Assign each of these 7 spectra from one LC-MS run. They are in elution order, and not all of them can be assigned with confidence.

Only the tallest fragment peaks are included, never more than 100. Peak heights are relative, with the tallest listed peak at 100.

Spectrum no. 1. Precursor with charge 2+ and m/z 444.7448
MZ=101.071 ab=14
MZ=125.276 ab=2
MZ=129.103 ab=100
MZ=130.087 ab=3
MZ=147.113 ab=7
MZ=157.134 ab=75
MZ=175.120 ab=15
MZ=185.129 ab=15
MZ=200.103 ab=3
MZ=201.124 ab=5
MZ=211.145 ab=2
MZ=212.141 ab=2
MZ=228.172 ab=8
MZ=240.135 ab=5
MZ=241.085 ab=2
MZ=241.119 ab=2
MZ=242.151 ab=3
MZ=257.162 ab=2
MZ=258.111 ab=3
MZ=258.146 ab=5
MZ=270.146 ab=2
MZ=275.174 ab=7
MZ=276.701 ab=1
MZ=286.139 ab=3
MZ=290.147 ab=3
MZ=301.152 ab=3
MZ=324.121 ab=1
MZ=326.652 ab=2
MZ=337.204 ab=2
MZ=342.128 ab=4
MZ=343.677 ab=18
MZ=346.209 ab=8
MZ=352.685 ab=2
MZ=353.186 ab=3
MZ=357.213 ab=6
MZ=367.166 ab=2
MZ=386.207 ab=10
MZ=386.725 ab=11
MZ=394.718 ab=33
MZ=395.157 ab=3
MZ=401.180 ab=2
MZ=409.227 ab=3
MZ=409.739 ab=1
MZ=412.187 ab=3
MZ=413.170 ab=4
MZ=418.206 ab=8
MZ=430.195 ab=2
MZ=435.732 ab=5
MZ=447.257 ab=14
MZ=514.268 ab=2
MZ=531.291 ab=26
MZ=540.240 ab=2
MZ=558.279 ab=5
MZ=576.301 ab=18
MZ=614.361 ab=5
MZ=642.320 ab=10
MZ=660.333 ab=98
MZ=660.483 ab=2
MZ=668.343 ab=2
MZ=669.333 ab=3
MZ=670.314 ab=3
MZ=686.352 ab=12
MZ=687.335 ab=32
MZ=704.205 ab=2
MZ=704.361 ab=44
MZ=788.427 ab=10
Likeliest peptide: AIQETAQK
Posterior probability: 0.99
Next best: n/a
Monoisotopic mass: 887.4712 Da | Mass error: +4.3 ppm | Share of listed intensity explained: 54% | Observed mass: 887.475 Da
Fragment assignments: Imm-Q = 101.071, y1-H2O+ = 129.103, y1-NH3+ = 130.087, y1+ = 147.113, a2+ = 157.134, b2+ = 185.129, y2-H2O+ = 257.162, y2-NH3+ = 258.146, y2+ = 275.174, TAQ internal = 301.152, y6-H2O++ = 343.677, y3+ = 346.209, y6++ = 352.685, y7++ = 409.227, QETA internal = 430.195, y4+ = 447.257, y5+ = 576.301, y6-H2O+ = 686.352, y6-NH3+ = 687.335, y6+ = 704.361

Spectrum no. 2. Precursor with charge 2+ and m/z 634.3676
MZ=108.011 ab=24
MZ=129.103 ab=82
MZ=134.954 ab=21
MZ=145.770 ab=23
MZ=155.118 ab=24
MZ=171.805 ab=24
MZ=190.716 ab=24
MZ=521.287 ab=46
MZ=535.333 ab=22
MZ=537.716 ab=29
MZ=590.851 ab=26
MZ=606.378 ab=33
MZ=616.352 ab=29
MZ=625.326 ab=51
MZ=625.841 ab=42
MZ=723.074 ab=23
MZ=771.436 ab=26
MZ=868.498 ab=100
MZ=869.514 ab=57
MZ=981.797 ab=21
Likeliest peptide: unassigned
Observed mass: 1266.721 Da

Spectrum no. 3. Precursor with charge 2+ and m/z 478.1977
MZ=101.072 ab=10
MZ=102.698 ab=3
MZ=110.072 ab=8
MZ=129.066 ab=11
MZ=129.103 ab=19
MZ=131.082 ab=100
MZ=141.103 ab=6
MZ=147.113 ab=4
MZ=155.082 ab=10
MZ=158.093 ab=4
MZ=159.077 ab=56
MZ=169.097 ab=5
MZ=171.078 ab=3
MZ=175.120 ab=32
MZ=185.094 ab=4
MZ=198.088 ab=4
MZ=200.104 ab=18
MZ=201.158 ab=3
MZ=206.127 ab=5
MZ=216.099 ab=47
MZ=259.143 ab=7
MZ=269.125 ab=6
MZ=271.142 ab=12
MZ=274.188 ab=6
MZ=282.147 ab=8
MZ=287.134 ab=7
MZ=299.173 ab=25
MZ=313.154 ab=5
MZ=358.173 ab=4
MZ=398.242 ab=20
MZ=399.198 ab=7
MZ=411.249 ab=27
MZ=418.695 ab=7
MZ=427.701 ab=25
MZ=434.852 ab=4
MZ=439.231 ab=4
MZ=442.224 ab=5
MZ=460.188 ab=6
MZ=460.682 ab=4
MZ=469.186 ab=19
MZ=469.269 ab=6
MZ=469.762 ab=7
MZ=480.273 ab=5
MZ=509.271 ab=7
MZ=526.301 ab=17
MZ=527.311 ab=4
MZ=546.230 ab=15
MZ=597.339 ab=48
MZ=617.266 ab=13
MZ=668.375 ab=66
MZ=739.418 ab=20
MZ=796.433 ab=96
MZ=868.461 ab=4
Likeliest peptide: not identified
Observed mass: 954.381 Da

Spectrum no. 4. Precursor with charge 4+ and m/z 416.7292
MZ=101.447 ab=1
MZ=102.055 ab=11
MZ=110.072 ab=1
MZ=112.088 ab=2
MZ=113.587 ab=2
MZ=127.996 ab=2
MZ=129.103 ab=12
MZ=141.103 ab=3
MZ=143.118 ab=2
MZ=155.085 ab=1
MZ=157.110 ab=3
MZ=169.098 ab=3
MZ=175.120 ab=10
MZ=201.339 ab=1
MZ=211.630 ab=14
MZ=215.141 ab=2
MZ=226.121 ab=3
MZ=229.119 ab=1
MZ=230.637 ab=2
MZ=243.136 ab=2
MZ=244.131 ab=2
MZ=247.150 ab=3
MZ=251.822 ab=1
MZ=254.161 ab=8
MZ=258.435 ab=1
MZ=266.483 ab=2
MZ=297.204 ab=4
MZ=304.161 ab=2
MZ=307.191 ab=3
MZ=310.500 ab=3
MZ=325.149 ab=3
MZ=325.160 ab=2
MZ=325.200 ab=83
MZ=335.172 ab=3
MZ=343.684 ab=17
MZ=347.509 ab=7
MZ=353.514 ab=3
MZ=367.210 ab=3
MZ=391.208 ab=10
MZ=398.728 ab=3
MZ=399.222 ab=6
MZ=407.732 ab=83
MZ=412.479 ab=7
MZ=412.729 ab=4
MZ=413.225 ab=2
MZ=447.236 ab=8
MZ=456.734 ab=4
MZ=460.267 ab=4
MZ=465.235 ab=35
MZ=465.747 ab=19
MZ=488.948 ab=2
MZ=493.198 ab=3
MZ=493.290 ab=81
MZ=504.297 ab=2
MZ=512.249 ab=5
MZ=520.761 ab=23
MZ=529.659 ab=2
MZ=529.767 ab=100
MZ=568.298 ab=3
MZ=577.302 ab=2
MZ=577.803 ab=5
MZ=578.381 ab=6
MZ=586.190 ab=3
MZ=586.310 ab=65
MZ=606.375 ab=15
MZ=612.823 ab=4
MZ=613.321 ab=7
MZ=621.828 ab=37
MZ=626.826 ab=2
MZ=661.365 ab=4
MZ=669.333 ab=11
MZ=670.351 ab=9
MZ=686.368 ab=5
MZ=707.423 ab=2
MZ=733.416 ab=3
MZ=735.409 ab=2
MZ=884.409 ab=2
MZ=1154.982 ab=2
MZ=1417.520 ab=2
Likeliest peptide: unidentified
Observed mass: 1662.888 Da

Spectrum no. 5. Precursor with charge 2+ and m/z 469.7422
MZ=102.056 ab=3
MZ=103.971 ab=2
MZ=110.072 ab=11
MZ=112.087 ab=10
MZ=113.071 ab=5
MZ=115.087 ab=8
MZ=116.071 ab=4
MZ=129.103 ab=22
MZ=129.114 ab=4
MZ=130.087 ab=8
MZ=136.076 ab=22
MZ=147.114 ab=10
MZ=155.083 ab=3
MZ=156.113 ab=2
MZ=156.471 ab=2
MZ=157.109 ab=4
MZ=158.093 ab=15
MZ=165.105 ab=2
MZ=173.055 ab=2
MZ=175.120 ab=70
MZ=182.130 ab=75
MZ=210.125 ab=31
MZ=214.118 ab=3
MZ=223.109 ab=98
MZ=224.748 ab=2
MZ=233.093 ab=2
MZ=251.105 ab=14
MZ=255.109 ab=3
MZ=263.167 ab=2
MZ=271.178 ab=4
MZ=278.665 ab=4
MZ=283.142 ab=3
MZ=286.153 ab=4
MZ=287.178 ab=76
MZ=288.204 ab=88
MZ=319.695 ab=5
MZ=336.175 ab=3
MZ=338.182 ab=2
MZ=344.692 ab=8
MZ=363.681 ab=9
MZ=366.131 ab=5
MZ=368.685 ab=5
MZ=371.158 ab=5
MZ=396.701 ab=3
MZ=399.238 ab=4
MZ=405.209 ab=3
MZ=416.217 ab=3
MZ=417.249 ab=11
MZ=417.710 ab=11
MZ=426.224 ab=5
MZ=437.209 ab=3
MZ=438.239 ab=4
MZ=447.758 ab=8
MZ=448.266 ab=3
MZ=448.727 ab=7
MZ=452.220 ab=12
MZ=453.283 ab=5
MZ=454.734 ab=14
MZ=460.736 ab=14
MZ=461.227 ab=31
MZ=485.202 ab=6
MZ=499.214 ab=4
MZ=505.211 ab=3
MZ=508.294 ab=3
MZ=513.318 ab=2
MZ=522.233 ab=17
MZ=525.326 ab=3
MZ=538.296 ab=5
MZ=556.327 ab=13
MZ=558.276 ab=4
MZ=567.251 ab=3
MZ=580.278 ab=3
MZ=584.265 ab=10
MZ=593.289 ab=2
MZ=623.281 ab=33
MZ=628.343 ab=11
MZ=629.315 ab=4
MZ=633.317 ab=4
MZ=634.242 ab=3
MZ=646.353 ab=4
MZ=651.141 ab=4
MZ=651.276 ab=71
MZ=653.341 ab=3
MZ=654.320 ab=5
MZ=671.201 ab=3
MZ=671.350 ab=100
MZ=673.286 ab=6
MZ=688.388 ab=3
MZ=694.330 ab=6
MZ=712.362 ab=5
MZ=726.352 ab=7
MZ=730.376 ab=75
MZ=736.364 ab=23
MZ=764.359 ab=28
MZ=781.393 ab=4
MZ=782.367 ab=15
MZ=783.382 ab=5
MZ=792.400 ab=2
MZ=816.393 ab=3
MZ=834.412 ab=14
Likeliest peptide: SYDRELR
Posterior probability: 0.95
Next best: n/a
Monoisotopic mass: 937.4617 Da | Mass error: +8.6 ppm | Share of listed intensity explained: 61% | Observed mass: 937.470 Da
Fragment assignments: Imm-E = 102.056, Imm-R-NH3 = 112.087, Imm-R = 129.114, Imm-Y = 136.076, y1-H2O+ = 157.109, y1-NH3+ = 158.093, y1+ = 175.120, a2+ = 223.109, b2-H2O+ = 233.093, b2+ = 251.105, y2-NH3+ = 271.178, y4-NH3++ = 278.665, RE internal = 286.153, y4++ = 287.178, y2+ = 288.204, y5-NH3++ = 336.175, y5++ = 344.692, b3+ = 366.131, y3-H2O+ = 399.238, y3+ = 417.249, y6-NH3++ = 417.710, y6++ = 426.224, precursor-H2O++ = 460.736, precursor-NH3++ = 461.227, b4-NH3+ = 505.211, b4+ = 522.233, y4-NH3+ = 556.327, a5+ = 623.281, b5+ = 651.276, y5-NH3+ = 671.350, a6+ = 736.364, b6+ = 764.359, y6-NH3+ = 834.412

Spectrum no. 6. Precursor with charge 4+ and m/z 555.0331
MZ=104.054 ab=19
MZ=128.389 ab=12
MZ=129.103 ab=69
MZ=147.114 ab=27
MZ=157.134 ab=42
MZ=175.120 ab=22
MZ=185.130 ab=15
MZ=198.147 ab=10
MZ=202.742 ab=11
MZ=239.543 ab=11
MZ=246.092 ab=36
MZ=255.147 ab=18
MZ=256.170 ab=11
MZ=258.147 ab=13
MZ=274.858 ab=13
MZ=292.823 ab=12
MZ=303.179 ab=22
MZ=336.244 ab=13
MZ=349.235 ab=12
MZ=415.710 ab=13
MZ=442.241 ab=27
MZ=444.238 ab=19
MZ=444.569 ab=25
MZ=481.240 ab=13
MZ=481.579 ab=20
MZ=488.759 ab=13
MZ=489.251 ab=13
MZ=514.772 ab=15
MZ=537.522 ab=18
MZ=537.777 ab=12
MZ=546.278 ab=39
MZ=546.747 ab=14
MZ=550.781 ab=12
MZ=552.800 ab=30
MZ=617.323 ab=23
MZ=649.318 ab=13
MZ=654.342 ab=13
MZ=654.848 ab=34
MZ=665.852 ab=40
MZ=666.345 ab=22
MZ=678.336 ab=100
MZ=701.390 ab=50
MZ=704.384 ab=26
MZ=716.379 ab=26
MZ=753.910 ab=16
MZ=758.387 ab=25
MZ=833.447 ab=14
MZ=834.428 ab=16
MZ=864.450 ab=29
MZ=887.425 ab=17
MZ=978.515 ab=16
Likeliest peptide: ALSTRNDEPEKASRPFDAGR
Posterior probability: 0.90
Next best: n/a
Monoisotopic mass: 2216.0934 Da | Mass error: +4.5 ppm | Share of listed intensity explained: 36% | Observed mass: 2216.103 Da
Fragment assignments: a2+ = 157.134, y1+ = 175.120, b2+ = 185.130, y3+ = 303.179, y12+++ = 444.238, y12+++ isotope = 444.569, y9++ = 488.759, precursor-NH3++++ = 550.781, y10++ = 552.800, y11++ = 617.323, y17+++ = 649.318, y12++ = 665.852, y18+++ = 678.336, b7+ = 758.387, b8+ = 887.425

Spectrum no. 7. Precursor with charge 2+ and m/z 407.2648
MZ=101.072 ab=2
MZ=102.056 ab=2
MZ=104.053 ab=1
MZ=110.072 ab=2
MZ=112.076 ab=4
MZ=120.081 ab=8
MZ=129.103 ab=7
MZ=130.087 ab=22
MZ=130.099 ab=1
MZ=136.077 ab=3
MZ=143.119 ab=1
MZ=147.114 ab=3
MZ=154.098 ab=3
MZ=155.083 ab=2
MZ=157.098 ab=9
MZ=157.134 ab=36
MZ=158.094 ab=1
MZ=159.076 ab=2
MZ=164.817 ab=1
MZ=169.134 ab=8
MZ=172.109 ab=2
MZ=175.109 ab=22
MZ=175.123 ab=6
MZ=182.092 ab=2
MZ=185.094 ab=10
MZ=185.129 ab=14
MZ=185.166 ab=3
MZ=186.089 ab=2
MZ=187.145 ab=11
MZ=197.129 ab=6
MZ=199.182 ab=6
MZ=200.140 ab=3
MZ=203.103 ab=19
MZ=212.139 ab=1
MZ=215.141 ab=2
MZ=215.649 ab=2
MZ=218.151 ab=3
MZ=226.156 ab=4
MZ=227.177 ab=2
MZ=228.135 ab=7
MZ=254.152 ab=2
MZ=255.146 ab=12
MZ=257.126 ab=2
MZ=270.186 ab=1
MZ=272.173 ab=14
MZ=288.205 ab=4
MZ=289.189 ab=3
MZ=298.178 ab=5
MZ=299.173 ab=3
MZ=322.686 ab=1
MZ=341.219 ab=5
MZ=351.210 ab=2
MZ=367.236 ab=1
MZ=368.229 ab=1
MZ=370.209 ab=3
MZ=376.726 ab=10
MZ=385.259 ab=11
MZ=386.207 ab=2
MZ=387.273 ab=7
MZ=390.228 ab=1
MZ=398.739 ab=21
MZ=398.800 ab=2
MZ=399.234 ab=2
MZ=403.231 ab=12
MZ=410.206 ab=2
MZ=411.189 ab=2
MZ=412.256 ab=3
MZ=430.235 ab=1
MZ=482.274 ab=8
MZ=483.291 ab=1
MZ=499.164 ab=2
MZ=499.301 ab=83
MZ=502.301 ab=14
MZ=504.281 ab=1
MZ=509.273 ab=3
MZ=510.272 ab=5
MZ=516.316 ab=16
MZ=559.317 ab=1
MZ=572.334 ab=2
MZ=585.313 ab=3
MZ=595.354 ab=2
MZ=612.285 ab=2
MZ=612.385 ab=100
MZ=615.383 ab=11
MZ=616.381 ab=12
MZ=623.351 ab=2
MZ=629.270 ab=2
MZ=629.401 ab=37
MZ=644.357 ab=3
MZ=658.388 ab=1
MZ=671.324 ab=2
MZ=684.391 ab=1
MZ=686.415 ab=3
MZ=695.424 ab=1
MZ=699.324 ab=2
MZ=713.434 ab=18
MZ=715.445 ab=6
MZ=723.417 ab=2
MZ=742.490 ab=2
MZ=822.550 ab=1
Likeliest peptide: ALLINAAK
Posterior probability: 0.98
Next best: n/a
Monoisotopic mass: 812.5120 Da | Mass error: +3.8 ppm | Share of listed intensity explained: 24% | Observed mass: 812.515 Da
Fragment assignments: y1-H2O+ = 129.103, y1-NH3+ = 130.087, y1+ = 147.114, a2+ = 157.134, b2+ = 185.129, y2-H2O+ = 200.140, y2+ = 218.151, NAA internal = 257.126, y3+ = 289.189, INA internal = 299.173, LIN internal = 341.219, INAA internal = 370.209, y4-NH3+ = 386.207, y4+ = 403.231, LINA internal = 412.256, y5+ = 516.316, y6+ = 629.401, y7+ = 742.490

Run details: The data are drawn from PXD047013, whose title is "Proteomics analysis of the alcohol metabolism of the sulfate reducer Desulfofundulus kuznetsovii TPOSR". Source species: Desulfofundulus sp. TPOSR. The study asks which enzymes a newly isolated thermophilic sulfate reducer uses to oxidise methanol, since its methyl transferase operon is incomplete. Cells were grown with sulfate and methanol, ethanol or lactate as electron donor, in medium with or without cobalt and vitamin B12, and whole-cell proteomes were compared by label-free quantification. Conditions of this sample: strain: TPOSR (DSM 110707); genome: GCF_011393055.1; material: cells; treatment: lactate (20 mM) as electron donor; time: mid-exponential phase. The proteins were cleaved with trypsin. Mass spectrometer Orbitrap Exploris 480, fragmentation HCD.